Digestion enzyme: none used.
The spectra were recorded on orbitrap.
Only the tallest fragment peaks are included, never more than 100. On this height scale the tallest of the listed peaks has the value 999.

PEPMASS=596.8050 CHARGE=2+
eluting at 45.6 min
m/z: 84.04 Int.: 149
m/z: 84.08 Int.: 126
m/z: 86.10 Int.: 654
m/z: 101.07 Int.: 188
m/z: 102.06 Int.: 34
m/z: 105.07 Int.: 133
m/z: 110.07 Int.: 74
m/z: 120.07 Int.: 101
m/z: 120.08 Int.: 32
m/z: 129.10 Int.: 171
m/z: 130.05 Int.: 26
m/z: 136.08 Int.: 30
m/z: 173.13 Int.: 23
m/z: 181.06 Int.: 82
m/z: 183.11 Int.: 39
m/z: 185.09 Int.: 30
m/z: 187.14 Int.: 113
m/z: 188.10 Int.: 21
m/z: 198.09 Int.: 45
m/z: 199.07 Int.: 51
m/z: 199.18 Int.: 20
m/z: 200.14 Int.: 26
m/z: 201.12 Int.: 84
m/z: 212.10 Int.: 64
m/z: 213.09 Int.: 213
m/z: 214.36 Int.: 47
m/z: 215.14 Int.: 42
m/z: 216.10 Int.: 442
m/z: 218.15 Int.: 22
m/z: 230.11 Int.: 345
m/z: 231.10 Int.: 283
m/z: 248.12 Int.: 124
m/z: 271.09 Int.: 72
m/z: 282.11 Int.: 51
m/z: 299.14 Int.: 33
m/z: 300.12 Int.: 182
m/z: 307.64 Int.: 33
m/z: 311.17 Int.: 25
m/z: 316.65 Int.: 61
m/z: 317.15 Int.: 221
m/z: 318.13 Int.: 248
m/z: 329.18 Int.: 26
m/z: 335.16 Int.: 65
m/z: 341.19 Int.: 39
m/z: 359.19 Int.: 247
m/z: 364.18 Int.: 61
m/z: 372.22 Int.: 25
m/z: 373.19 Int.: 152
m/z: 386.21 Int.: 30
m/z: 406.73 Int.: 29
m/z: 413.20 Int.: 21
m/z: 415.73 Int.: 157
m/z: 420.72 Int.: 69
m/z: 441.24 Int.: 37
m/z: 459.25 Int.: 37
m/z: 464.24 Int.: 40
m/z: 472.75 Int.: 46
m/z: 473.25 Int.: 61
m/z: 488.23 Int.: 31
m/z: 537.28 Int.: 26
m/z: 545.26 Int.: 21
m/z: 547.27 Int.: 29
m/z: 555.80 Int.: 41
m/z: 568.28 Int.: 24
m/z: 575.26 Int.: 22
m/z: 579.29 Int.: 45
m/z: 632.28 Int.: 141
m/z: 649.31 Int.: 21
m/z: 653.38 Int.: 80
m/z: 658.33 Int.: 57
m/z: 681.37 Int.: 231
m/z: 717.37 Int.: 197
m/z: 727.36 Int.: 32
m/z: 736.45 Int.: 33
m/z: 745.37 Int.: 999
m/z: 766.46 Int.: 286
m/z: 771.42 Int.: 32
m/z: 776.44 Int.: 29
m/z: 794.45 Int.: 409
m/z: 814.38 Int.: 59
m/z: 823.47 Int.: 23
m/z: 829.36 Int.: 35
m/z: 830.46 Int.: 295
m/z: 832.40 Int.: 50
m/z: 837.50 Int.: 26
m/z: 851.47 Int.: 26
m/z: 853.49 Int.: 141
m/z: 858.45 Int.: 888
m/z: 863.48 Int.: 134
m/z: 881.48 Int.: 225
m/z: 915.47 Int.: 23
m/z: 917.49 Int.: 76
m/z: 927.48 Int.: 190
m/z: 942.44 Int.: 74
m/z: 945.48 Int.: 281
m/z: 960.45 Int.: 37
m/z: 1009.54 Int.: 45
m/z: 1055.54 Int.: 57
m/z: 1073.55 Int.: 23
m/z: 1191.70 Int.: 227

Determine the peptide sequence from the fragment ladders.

At charge 2+, a precursor m/z of 596.8050 gives a neutral mass of 1191.595 Da.

Starting from water plus a proton (19.018), the y series reads from the C-terminus:
y1 120.07: +101.05 = T
y2 248.12: +128.05 = Q
y3 335.16: +87.04 = S
Final y -> MH+: 857.44 = a gap (residues unknown)

b series, N-terminal residue first, counted from a proton (1.007):
b2 185.09: +184.08 = a gap that may be P + S (this step gives no order)
b3 341.19: +156.10 = R
b4 488.23: +147.04 = M(+15.99)
b5 575.26: +87.03 = S
b6 632.28: +57.02 = G
b7 745.37: +113.09 = L/I
b8 858.45: +113.08 = L/I
b9 945.48: +87.03 = S
b10 1073.55: +128.07 = Q
Whole peptide (MH+, less water) minus the last b ion: 101.04 = T

The steps fix (184.08 Da)RM(+15.99)SGLLSQT, where a mass stands for residues that they leave open. L stands for leucine or isoleucine, which have the same mass.

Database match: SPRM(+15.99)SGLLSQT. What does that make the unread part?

- SP: calculated 184.085, observed 184.08
Calculated mass 1191.592 Da; observed 1191.595 Da.

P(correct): 99%
Identified fragments:
* 84.04 = imm. Q-NH3
* 86.10 = imm. L/I
* 101.07 = imm. Q
* 102.06 = y1-H2O
* 120.07 = y1
* 173.13 = int(LS-CO)
* 183.11 = int(LS-H2O)
* 185.09 = b2
* 188.10 = int(SQ-CO)
* 198.09 = int(SQ-H2O)
* 201.12 = int(LS)
* 216.10 = int(SQ)
* 230.11 = y2-H2O
* 231.10 = y2-NH3
* 248.12 = y2
* 307.64 = b6-H2O²⁺
* 311.17 = int(LSQ-H2O)
* 316.65 = b6²⁺
* 317.15 = y3-H2O
* 318.13 = y3-NH3
* 329.18 = int(LSQ)
* 335.16 = y3
* 341.19 = b3
* 364.18 = b7-H2O²⁺
* 373.19 = b7²⁺
* 420.72 = b8-H2O²⁺
* 464.24 = b9-H2O²⁺
* 473.25 = b9²⁺
* 488.23 = b4
* 537.28 = b10²⁺
* 568.28 = b6-CH4SO
* 575.26 = b5
* 632.28 = b6
* 658.33 = int(PRM(+15.99)SGL)
* 681.37 = b7-CH4SO
* 717.37 = a7
* 727.36 = b7-H2O
* 745.37 = b7
* 794.45 = b8-CH4SO
* 830.46 = a8
* 858.45 = b8
* 881.48 = b9-CH4SO
* 917.49 = a9
* 927.48 = b9-H2O
* 945.48 = b9
* 1009.54 = b10-CH4SO
* 1055.54 = b10-H2O
* 1073.55 = b10